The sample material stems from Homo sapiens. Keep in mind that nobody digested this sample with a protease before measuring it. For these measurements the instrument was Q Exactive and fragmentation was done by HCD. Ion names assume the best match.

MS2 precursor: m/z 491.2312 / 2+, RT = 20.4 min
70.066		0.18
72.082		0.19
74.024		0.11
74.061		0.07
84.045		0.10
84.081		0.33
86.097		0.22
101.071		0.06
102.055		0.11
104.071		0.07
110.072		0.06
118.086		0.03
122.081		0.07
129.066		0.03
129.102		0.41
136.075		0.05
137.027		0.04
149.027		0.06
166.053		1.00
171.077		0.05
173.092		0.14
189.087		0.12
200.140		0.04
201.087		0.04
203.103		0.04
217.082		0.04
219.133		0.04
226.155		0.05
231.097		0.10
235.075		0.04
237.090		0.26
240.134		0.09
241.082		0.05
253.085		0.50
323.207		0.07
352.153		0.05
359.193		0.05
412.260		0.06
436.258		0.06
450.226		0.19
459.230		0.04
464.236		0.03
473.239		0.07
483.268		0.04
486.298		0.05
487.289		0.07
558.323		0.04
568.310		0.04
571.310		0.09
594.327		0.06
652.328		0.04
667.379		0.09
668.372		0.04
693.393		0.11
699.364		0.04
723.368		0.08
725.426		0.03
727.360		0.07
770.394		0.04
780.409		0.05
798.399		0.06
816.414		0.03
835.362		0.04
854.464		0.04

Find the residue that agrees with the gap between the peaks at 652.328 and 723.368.
The two peaks differ by 71.040; this matches alanine (A), residue mass 71.037.

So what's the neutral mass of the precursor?
Computed: 980.448 Da. Method: (m/z − 1.00728) × 2.

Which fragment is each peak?
166.053 y1 +M[Oxidation]
237.090 y2 +A
652.328 y6
723.368 y7 +A
816.414 b8
173.092 y2-CH4SO
241.082 b2-H2O
727.360 b7-H2O
798.399 b8-H2O
102.055 a1
231.097 a2
459.230 p-CH4SO^2
359.193 internal-SSLA
84.045 immonium E-H2O
84.081 immonium K-NH3
86.097 immonium L/I

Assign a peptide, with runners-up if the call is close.
EEAKSSLAM[Oxidation] (0.85)

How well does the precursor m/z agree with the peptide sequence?
Against the calculated m/z of 491.2315, the error is -0.6 ppm.

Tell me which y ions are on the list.
y1, y2, y6 and y7.

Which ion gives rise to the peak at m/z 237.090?
The ion y2 accounts for m/z 237.090: the last 2 residues (AM), charge 1+.

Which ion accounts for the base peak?
The peak at m/z 166.053 is y1: the last residue (M), charge 1+.